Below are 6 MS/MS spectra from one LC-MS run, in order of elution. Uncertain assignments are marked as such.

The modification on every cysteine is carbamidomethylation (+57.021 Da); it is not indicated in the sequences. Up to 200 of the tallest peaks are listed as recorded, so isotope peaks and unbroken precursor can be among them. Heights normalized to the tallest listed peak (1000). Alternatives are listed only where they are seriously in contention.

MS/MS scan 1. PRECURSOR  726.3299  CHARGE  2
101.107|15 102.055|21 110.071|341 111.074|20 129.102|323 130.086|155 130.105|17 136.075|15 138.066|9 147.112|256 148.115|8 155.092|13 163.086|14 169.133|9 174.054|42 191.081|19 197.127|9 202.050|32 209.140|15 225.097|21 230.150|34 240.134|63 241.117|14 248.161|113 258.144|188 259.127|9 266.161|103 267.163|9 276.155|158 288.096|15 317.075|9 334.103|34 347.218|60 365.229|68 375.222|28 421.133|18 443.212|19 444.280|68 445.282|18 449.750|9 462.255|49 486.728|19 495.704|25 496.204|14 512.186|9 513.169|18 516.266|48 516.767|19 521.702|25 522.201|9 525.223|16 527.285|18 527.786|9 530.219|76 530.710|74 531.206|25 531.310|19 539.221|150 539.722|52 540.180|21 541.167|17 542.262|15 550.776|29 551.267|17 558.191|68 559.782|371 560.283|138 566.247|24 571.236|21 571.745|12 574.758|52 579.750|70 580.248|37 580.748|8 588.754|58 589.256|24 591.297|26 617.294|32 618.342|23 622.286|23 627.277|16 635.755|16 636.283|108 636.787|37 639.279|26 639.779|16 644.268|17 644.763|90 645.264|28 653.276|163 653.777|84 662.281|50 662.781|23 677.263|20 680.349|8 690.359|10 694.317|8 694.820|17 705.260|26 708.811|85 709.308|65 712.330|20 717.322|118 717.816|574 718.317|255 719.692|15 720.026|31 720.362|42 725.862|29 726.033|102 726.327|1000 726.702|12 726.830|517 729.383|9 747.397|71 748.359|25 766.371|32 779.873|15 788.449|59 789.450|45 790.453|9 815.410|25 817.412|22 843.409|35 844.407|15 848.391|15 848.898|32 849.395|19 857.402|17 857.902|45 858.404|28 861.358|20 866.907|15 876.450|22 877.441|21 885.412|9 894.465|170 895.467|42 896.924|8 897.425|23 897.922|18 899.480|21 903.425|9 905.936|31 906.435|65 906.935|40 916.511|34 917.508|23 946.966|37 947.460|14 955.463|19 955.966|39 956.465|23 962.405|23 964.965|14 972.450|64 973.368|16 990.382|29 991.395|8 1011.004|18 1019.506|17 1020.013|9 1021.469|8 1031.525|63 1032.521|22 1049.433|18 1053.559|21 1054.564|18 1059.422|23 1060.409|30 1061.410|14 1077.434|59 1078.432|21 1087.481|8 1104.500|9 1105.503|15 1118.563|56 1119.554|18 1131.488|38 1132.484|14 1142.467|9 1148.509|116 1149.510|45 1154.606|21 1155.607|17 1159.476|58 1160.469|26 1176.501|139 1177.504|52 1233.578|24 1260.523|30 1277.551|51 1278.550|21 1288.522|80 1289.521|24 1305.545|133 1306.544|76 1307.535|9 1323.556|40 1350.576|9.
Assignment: W[+31.9898]DSHFRESVEK
Match confidence: 0.90
Calculated mass: 1450.6477 Da
Precursor mass error: -1.7 ppm
Cleavages seen: 10 of 10
Identified fragments:
101.107  immonium K
102.055  immonium E
110.071  immonium H
111.074  immonium H M+1
129.102  y1-H2O
130.086  y1-NH3
130.105  y1-H2O M+1
147.112  y1
148.115  y1 M+1
191.081  a1
225.097  int(SH)
258.144  y2-H2O
259.127  y2-NH3
276.155  y2
334.103  b2
375.222  y3
421.133  b3
462.255  y4
495.704  b7(2+)
496.204  b7(2+) M+1
516.266  y8(2+)
516.767  y8(2+) M+1
530.219  b8-H2O(2+)
530.710  b8-NH3(2+)
539.221  b8(2+)
539.722  b8(2+) M+1
540.180  b4-H2O
550.776  y9-H2O(2+)
551.267  y9-NH3(2+)
558.191  b4
559.782  y9(2+)
560.283  y9(2+) M+1
579.750  b9-H2O(2+)
580.248  b9-H2O(2+) M+1
580.748  b9-H2O(2+) M+2
588.754  b9(2+)
589.256  b9(2+) M+1
591.297  y5
617.294  y10(2+)
644.268  b10-H2O(2+)
644.763  b10-NH3(2+)
645.264  b10-NH3(2+) M+1
653.276  b10(2+)
653.777  b10(2+) M+1
677.263  a5
705.260  b5
717.322  precursor-H2O(2+)
717.816  precursor-NH3(2+)
718.317  precursor-NH3(2+) M+1
726.327  precursor(2+)
726.830  precursor(2+) M+1
729.383  y6-H2O
747.397  y6
861.358  b6
876.450  y7-H2O
877.441  y7-NH3
894.465  y7
895.467  y7 M+1
973.368  b7-NH3
1031.525  y8
1032.521  y8 M+1
1049.433  a8
1059.422  b8-H2O
1060.409  b8-NH3
1061.410  b8-NH3 M+1
1077.434  b8
1078.432  b8 M+1
1118.563  y9
1148.509  a9
1149.510  a9 M+1
1159.476  b9-NH3
1160.469  b9-NH3 M+1
1176.501  b9
1177.504  b9 M+1
1233.578  y10
1277.551  a10
1278.550  a10 M+1
1288.522  b10-NH3
1289.521  b10-NH3 M+1
1305.545  b10
1306.544  b10 M+1

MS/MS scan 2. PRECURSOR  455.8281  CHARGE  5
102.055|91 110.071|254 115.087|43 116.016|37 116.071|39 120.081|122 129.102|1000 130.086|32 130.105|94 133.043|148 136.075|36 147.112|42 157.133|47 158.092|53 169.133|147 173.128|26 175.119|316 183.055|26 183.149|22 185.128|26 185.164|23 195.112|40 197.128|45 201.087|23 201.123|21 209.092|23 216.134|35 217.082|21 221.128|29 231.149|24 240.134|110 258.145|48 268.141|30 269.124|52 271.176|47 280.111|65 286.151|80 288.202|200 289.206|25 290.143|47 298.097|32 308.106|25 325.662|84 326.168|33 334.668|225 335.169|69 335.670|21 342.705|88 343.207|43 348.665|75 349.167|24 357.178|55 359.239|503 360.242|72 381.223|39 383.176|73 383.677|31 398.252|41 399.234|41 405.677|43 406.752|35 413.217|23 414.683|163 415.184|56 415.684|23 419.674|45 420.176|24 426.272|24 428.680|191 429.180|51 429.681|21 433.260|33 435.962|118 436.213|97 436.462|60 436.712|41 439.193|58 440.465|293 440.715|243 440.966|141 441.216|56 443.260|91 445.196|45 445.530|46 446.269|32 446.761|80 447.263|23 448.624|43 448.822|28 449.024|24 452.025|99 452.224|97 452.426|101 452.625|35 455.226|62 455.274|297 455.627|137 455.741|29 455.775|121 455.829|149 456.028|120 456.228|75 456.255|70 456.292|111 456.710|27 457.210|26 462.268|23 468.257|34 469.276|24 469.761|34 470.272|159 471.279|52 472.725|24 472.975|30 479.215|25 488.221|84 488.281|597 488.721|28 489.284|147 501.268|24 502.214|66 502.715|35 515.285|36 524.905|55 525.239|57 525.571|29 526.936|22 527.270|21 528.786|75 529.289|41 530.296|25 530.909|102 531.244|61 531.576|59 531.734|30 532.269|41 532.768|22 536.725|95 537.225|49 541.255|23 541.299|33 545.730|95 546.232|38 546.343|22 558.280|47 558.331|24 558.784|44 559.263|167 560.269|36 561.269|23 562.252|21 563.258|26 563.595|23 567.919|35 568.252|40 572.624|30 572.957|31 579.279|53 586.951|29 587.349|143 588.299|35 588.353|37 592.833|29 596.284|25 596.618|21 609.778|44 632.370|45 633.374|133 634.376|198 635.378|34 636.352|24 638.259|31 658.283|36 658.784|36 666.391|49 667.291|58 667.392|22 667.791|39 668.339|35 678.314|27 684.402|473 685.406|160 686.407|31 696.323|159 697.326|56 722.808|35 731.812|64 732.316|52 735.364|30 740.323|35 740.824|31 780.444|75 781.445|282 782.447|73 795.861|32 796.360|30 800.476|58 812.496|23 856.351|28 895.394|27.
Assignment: ERICHCFSKDEKPVEAIR picked at isotope +1
Match confidence: 0.99
Calculated mass: 2273.1045 Da
Cleavages seen: 16 of 17
Identified fragments:
102.055  a1
110.071  immonium H
120.081  immonium F
133.043  immonium C(cam)
157.133  int(AI-CO)
158.092  y1-NH3
169.133  int(PV-CO)
175.119  y1
185.128  int(AI)
197.128  int(PV)
201.087  int(EA)
216.134  int(SK)
240.134  int(EK-H2O)
258.145  int(EK)
268.141  b2-H2O
269.124  b2-NH3
271.176  y2-NH3
280.111  int(CF-CO)
286.151  b2
288.202  y2
289.206  y2 M+1
298.097  int(CH)
308.106  int(CF)
326.168  int(PVE)
342.705  y6(2+)
343.207  y6(2+) M+1
348.665  b5(2+)
349.167  b5(2+) M+1
359.239  y3
360.242  y3 M+1
381.223  b3-H2O
399.234  b3
406.752  y7(2+)
419.674  b6-H2O(2+)
420.176  b6-H2O(2+) M+1
428.680  b6(2+)
429.180  b6(2+) M+1
429.681  b6(2+) M+2
445.196  b10(3+)
445.530  b10(3+) M+1
452.025  precursor-H2O(5+)
452.224  precursor-NH3(5+)
452.426  precursor-NH3(5+) M+1
452.625  precursor-NH3(5+) M+2
455.627  precursor(5+)
455.829  precursor(5+) M+1
456.028  precursor(5+) M+2
456.228  precursor(5+) M+3
462.268  y8-H2O(2+)
470.272  y4-H2O
471.279  y4-H2O M+1
488.281  y4
489.284  y4 M+1
501.268  int(KDEK)
502.214  b7(2+)
502.715  b7(2+) M+1
526.936  y13(3+)
527.270  y13(3+) M+1
528.786  y9(2+)
529.289  y9(2+) M+1
530.909  b12(3+)
531.244  b12(3+) M+1
531.576  b12(3+) M+2
536.725  b8-H2O(2+)
537.225  b8-H2O(2+) M+1
541.255  b4-H2O
545.730  b8(2+)
546.232  b8(2+) M+1
559.263  b4
560.269  b4 M+1
561.269  b4 M+2
563.258  b13(3+)
563.595  b13(3+) M+1
572.624  y14(3+)
572.957  y14(3+) M+1
587.349  y5
588.353  y5 M+1
592.833  y10(2+)
596.284  b14(3+)
596.618  b14(3+) M+1
609.778  b9(2+)
636.352  y11(2+)
658.283  b10-H2O(2+)
658.784  b10-H2O(2+) M+1
666.391  y6-H2O
667.291  b10(2+)
667.392  y6-H2O M+1
667.791  b10(2+) M+1
678.314  b5-H2O
684.402  y6
685.406  y6 M+1
686.407  y6 M+2
696.323  b5
697.326  b5 M+1
722.808  b11-H2O(2+)
731.812  b11(2+)
732.316  b11(2+) M+1
795.861  b12(2+)
796.360  b12(2+) M+1
812.496  y7
856.351  b6

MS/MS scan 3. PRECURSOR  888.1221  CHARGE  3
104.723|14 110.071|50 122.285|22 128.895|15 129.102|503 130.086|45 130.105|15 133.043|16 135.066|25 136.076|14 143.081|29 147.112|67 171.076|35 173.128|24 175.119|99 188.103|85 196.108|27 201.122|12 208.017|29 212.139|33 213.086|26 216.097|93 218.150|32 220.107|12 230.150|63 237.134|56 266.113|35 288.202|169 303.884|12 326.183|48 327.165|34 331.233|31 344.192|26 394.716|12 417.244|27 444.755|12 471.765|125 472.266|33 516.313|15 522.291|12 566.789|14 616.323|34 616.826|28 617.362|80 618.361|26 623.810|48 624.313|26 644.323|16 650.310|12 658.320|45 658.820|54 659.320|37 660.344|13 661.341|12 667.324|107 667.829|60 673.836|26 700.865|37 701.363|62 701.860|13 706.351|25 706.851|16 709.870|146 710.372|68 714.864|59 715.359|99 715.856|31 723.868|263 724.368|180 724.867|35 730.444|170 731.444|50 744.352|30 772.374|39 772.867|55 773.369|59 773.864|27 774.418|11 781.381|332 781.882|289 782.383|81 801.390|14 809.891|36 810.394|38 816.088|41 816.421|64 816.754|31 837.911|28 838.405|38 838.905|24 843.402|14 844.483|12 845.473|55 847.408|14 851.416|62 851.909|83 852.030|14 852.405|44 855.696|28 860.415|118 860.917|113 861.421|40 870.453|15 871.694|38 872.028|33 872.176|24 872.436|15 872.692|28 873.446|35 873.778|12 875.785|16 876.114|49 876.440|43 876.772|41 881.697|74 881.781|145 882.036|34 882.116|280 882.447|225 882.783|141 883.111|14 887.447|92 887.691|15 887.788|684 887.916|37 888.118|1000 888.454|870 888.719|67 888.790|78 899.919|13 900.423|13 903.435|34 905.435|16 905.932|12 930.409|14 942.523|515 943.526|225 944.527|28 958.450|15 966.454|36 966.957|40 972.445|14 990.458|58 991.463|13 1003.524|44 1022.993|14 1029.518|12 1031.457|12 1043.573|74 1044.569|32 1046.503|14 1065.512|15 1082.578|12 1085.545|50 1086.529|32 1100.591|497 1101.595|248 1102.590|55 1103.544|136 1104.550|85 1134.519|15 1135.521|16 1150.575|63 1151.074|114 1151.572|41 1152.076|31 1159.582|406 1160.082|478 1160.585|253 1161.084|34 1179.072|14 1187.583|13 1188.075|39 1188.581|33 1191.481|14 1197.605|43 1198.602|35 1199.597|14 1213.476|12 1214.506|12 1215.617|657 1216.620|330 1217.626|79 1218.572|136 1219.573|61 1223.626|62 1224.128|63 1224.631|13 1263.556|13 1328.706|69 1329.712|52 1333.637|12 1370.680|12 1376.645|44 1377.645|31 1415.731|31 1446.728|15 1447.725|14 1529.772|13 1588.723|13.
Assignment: NTKPYRKDENSIN[+0.9840]GTPDITVEIR picked at isotope +1
Match confidence: 0.90
Calculated mass: 2660.3406 Da
Cleavages seen: 19 of 22
Identified fragments:
136.076  immonium Y
173.128  int(SI-CO)
175.119  y1
188.103  a2
201.122  int(SI)
212.139  int(TK-H2O)
213.086  int(PD)
216.097  b2
230.150  int(TK)
288.202  y2
326.183  b3-H2O
327.165  b3-NH3
344.192  b3
417.244  y3
444.755  b7(2+)
471.765  y8(2+)
472.266  y8(2+) M+1
516.313  y4
522.291  y9(2+)
566.789  b9(2+)
617.362  y5
618.361  y5 M+1
623.810  b10(2+)
624.313  b10(2+) M+1
658.320  b11-H2O(2+)
658.820  b11-NH3(2+)
659.320  b11-NH3(2+) M+1
660.344  int(PYRKD)
667.324  b11(2+)
667.829  b11(2+) M+1
714.864  b12-H2O(2+)
715.359  b12-NH3(2+)
715.856  b12-NH3(2+) M+1
723.868  b12(2+)
724.368  b12(2+) M+1
724.867  b12(2+) M+2
730.444  y6
731.444  y6 M+1
772.374  b13-H2O(2+)
772.867  b13-NH3(2+)
773.369  b13-NH3(2+) M+1
781.381  b13(2+)
781.882  b13(2+) M+1
782.383  b13(2+) M+2
809.891  b14(2+)
810.394  b14(2+) M+1
816.088  y21(3+)
816.421  y21(3+) M+1
816.754  y21(3+) M+2
845.473  y7
851.416  b15-H2O(2+)
851.909  b15-NH3(2+)
852.405  b15-NH3(2+) M+1
860.415  b15(2+)
860.917  b15(2+) M+1
861.421  b15(2+) M+2
881.781  precursor-H2O(3+)
882.116  precursor-NH3(3+)
882.447  precursor-NH3(3+) M+1
882.783  precursor-NH3(3+) M+2
883.111  precursor-NH3(3+) M+3
887.788  precursor(3+)
888.118  precursor(3+) M+1
888.454  precursor(3+) M+2
888.790  precursor(3+) M+3
942.523  y8
943.526  y8 M+1
944.527  y8 M+2
966.454  b17(2+)
966.957  b17(2+) M+1
1003.524  b8
1022.993  b18(2+)
1029.518  y18(2+)
1043.573  y9
1044.569  y9 M+1
1082.578  y10-H2O
1100.591  y10
1101.595  y10 M+1
1102.590  y10 M+2
1150.575  y20-H2O(2+)
1151.074  y20-NH3(2+)
1151.572  y20-NH3(2+) M+1
1152.076  y20-NH3(2+) M+2
1159.582  y20(2+)
1160.082  y20(2+) M+1
1160.585  y20(2+) M+2
1161.084  y20(2+) M+3
1179.072  b21-NH3(2+)
1187.583  b21(2+)
1188.075  b21(2+) M+1
1188.581  b21(2+) M+2
1197.605  y11-H2O
1198.602  y11-H2O M+1
1199.597  y11-H2O M+2
1215.617  y11
1216.620  y11 M+1
1217.626  y11 M+2
1223.626  y21(2+)
1224.128  y21(2+) M+1
1224.631  y21(2+) M+2
1328.706  y12
1329.712  y12 M+1
1333.637  b11
1415.731  y13
1446.728  b12
1447.725  b12 M+1
1529.772  y14

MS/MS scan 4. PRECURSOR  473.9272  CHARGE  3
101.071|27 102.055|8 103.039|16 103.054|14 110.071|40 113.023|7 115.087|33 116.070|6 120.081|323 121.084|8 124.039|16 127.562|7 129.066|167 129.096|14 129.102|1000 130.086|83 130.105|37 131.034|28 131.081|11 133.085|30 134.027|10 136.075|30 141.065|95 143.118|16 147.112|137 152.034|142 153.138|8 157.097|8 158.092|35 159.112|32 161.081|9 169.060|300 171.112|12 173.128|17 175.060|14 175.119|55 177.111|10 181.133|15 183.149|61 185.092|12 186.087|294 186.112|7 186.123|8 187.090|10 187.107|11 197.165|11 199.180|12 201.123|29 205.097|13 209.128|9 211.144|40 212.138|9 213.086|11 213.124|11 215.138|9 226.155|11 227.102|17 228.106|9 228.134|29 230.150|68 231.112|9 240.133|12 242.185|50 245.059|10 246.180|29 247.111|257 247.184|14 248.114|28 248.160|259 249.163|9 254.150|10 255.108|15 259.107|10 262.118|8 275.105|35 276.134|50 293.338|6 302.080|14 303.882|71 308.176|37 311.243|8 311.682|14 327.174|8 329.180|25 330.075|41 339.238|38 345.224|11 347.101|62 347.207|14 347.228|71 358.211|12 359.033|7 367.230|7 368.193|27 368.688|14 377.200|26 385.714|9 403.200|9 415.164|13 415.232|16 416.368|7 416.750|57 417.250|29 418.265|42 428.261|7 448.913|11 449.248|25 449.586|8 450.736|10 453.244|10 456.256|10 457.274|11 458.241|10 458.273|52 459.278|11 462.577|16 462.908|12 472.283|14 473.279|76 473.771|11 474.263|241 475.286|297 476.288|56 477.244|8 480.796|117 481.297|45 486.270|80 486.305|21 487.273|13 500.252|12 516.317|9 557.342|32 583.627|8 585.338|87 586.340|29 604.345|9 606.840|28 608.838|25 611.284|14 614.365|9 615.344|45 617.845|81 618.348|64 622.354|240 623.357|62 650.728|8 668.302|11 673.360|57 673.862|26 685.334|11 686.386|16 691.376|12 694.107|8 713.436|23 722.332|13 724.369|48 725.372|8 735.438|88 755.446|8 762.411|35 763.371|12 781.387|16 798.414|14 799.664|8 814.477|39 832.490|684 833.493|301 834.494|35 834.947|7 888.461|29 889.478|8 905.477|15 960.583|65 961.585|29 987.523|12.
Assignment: GQ[+0.9840]CIKPLFGAVTK
Match confidence: 0.30
Identified fragments:
101.071  int(GA-CO)
116.070  y2-NH3(2+)
120.081  immonium F
121.084  immonium F M+1
129.066  int(GA)
129.102  y1-H2O
130.086  y1-NH3
130.105  y1-H2O M+1
143.118  int(AV-CO)
147.112  y1
169.060  b2-H2O
171.112  int(AV)
183.149  int(PL-CO)
201.123  y4-NH3(2+)
205.097  int(FG)
211.144  int(PL)
226.155  int(KP)
228.134  int(GAV)
230.150  y2-H2O
242.185  int(IK)
248.160  y2
249.163  y2 M+1
276.134  int(FGA)
311.682  y6(2+)
329.180  int(GAVT)
330.075  b3-NH3
339.238  int(IKP)
347.101  b3
347.228  y3
358.211  int(PLF)
415.232  int(PLFG)
416.750  y8(2+)
417.250  y8(2+) M+1
418.265  y4
457.274  y5-H2O
472.283  y9-NH3(2+)
480.796  y9(2+)
481.297  y9(2+) M+1
486.270  int(PLFGA)
486.305  int(KPLF)
487.273  int(PLFGA) M+1
585.338  int(PLFGAV)
586.340  int(PLFGAV) M+1
604.345  y6-H2O
608.838  y11-NH3(2+)
622.354  y6
623.357  y6 M+1
668.302  b6-NH3
673.360  y12-NH3(2+)
673.862  y12-NH3(2+) M+1
685.334  b6
735.438  y7
781.387  b7-NH3
798.414  b7
814.477  y8-H2O
832.490  y8
833.493  y8 M+1
834.494  y8 M+2
960.583  y9
961.585  y9 M+1

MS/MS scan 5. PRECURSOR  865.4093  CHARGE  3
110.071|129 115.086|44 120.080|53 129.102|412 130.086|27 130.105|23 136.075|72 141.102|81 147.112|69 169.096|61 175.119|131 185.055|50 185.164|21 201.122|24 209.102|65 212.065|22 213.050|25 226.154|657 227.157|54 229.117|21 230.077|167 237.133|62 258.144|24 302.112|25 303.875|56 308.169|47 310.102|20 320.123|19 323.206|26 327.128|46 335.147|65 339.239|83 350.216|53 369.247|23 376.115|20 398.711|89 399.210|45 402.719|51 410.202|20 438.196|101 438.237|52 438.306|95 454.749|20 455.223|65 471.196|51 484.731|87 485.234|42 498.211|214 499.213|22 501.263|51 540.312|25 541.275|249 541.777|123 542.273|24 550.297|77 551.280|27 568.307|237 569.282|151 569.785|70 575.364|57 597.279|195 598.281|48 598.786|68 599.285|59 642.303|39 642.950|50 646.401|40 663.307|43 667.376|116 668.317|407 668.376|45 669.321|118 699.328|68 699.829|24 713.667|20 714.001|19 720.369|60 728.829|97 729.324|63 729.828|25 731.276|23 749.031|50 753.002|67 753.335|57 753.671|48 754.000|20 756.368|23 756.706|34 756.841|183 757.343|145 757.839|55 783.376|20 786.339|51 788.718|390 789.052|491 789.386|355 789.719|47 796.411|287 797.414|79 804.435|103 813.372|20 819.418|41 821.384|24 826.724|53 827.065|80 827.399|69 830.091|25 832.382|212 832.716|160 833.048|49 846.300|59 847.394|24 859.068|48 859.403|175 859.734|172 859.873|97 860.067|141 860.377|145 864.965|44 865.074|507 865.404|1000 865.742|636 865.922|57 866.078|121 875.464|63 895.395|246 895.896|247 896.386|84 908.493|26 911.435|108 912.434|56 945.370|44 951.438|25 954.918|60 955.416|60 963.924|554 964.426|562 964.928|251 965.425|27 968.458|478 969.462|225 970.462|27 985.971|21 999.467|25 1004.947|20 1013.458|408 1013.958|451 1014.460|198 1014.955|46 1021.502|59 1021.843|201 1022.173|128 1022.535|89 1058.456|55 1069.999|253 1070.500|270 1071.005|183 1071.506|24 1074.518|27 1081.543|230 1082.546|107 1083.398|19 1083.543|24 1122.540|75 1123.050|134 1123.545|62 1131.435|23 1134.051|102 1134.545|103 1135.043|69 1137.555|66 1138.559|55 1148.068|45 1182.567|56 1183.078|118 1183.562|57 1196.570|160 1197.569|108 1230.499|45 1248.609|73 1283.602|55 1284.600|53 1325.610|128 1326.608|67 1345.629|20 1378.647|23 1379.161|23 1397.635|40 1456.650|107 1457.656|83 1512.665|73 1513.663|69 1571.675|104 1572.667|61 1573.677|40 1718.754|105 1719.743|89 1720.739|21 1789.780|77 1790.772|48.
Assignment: DNPKIVHAFDMEDLGDKAVYCR picked at isotope +1
Match confidence: 0.99
Calculated mass: 2592.2101 Da
Cleavages seen: 20 of 21
Identified fragments:
110.071  immonium H
120.080  immonium F
136.075  immonium Y
175.119  y1
201.122  int(DL-CO)
209.102  int(HA)
212.065  b2-H2O
213.050  b2-NH3
226.154  int(PK)
227.157  int(PK) M+1
229.117  int(DL)
230.077  b2
237.133  int(VH)
308.169  int(VHA)
310.102  b3-NH3
327.128  b3
335.147  y2
339.239  int(PKI)
350.216  int(IVH)
376.115  int(DME)
398.711  y6(2+)
399.210  y6(2+) M+1
402.719  b7(2+)
438.196  b4-NH3
438.237  b8(2+)
438.306  int(PKIV)
455.223  b4
471.196  int(HAFD)
484.731  y8(2+)
485.234  y8(2+) M+1
498.211  y3
499.213  y3 M+1
540.312  a5
541.275  y9(2+)
541.777  y9(2+) M+1
550.297  b5-H2O
551.280  b5-NH3
568.307  b5
569.282  b10(2+)
569.785  b10(2+) M+1
575.364  int(PKIVH)
597.279  y4
598.281  y4 M+1
598.786  y10(2+)
599.285  y10(2+) M+1
646.401  int(PKIVHA)
663.307  y11(2+)
667.376  b6
668.317  y5
668.376  b6 M+1
669.321  y5 M+1
699.328  b12(2+)
699.829  b12(2+) M+1
728.829  y12(2+)
729.324  y12(2+) M+1
729.828  y12(2+) M+2
756.368  y19(3+)
756.706  y19(3+) M+1
756.841  b13(2+)
757.343  b13(2+) M+1
757.839  b13(2+) M+2
786.339  y13(2+)
788.718  y20(3+)
789.052  y20(3+) M+1
789.386  y20(3+) M+2
789.719  y20(3+) M+3
796.411  y6
797.414  y6 M+1
804.435  b7
813.372  b14(2+)
859.068  precursor-H2O(3+)
859.403  precursor-NH3(3+)
859.734  precursor-NH3(3+) M+1
859.873  y14(2+)
860.067  precursor-NH3(3+) M+2
860.377  y14(2+) M+1
865.074  precursor(3+)
865.404  precursor(3+) M+1
865.742  precursor(3+) M+2
866.078  precursor(3+) M+3
875.464  b8
895.395  y15(2+)
895.896  y15(2+) M+1
911.435  y7
912.434  y7 M+1
951.438  y8-NH3
954.918  y16-H2O(2+)
955.416  y16-H2O(2+) M+1
963.924  y16(2+)
964.426  y16(2+) M+1
964.928  y16(2+) M+2
965.425  y16(2+) M+3
968.458  y8
969.462  y8 M+1
970.462  y8 M+2
1004.947  y17-NH3(2+)
1013.458  y17(2+)
1013.958  y17(2+) M+1
1014.460  y17(2+) M+2
1014.955  y17(2+) M+3
1022.535  b9
1069.999  y18(2+)
1070.500  y18(2+) M+1
1071.005  y18(2+) M+2
1071.506  y18(2+) M+3
1081.543  y9
1082.546  y9 M+1
1083.543  y9 M+2
1134.051  y19(2+)
1134.545  y19(2+) M+1
1135.043  y19(2+) M+2
1137.555  b10
1138.559  b10 M+1
1182.567  y20(2+)
1183.078  y20(2+) M+1
1196.570  y10
1197.569  y10 M+1
1325.610  y11
1326.608  y11 M+1
1397.635  b12
1456.650  y12
1457.656  y12 M+1
1512.665  b13
1513.663  b13 M+1
1571.675  y13
1572.667  y13 M+1
1573.677  y13 M+2
1718.754  y14
1719.743  y14 M+1
1720.739  y14 M+2
1789.780  y15
1790.772  y15 M+1

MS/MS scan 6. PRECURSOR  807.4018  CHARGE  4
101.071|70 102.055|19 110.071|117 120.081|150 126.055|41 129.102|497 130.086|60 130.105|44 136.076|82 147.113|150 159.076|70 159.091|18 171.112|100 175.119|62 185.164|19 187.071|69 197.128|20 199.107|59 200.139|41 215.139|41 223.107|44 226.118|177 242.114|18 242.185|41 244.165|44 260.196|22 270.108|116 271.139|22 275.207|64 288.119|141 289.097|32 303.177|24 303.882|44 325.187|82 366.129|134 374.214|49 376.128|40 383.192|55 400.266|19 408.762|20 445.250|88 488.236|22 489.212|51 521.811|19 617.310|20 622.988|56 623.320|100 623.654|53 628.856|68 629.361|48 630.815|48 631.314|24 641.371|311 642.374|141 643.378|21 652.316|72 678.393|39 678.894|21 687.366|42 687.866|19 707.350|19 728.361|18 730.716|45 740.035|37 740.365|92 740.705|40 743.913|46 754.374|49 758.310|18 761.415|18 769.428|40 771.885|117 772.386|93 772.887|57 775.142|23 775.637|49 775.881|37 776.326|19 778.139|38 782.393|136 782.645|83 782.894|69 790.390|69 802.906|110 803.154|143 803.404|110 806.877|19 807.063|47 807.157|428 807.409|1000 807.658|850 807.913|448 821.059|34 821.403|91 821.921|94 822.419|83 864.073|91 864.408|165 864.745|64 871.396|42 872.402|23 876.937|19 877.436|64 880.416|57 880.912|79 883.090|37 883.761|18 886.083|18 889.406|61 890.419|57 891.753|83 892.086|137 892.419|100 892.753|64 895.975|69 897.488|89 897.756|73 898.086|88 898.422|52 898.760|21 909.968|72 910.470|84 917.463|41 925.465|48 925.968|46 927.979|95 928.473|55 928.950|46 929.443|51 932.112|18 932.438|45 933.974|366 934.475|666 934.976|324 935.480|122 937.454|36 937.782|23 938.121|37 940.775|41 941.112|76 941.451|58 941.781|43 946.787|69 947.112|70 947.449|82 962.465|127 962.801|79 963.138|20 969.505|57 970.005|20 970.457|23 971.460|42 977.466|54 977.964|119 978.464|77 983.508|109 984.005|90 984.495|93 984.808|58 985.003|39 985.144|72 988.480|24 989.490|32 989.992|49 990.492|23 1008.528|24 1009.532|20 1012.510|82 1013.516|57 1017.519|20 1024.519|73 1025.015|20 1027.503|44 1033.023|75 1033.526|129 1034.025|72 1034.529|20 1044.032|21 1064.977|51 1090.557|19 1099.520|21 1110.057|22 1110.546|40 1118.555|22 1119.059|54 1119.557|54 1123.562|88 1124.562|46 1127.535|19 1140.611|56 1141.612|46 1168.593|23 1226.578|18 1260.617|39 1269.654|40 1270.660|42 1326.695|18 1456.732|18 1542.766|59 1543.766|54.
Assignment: DATLSCQIVGNPTPQVSWEKDQQPVAAGAR picked at isotope +3
Match confidence: 0.95
Calculated mass: 3222.5728 Da
Cleavages seen: 19 of 29
Identified fragments:
101.071  immonium Q
102.055  immonium E
159.076  a2
159.091  immonium W
175.119  y1
187.071  b2
270.108  b3-H2O
271.139  int(VGN)
288.119  b3
303.177  y3
325.187  int(PQV)
374.214  y4
376.128  int(SCQ)
383.192  b4-H2O
445.250  y5
488.236  b5
489.212  int(LSCQ)
622.988  y17(3+)
623.320  y17(3+) M+1
623.654  y17(3+) M+2
641.371  y7
642.374  y7 M+1
643.378  y7 M+2
758.310  b7-H2O
769.428  y8
771.885  y14(2+)
772.386  y14(2+) M+1
772.887  y14(2+) M+2
776.326  b7
871.396  b8-H2O
872.402  b8-H2O M+1
876.937  y16-NH3(2+)
877.436  y16-NH3(2+) M+1
889.406  b8
897.488  y9
925.465  y17-NH3(2+)
925.968  y17-NH3(2+) M+1
933.974  y17(2+)
934.475  y17(2+) M+1
934.976  y17(2+) M+2
935.480  y17(2+) M+3
970.457  b9-H2O
971.460  b9-H2O M+1
988.480  b9
989.490  b9 M+1
990.492  b9 M+2
1012.510  y10
1013.516  y10 M+1
1024.519  y19-NH3(2+)
1025.015  y19-NH3(2+) M+1
1033.023  y19(2+)
1033.526  y19(2+) M+1
1034.025  y19(2+) M+2
1034.529  y19(2+) M+3
1118.555  y21(2+)
1119.059  y21(2+) M+1
1119.557  y21(2+) M+2
1140.611  y11
1141.612  y11 M+1
1269.654  y12
1270.660  y12 M+1
1542.766  y14
1543.766  y14 M+1

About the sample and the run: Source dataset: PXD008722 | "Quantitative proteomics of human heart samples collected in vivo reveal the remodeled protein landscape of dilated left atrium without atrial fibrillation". Sampled organism(s): Homo sapiens. Proteins were subjected to digestion with trypsin. The spectra come from Q Exactive, and fragmentation was by HCD.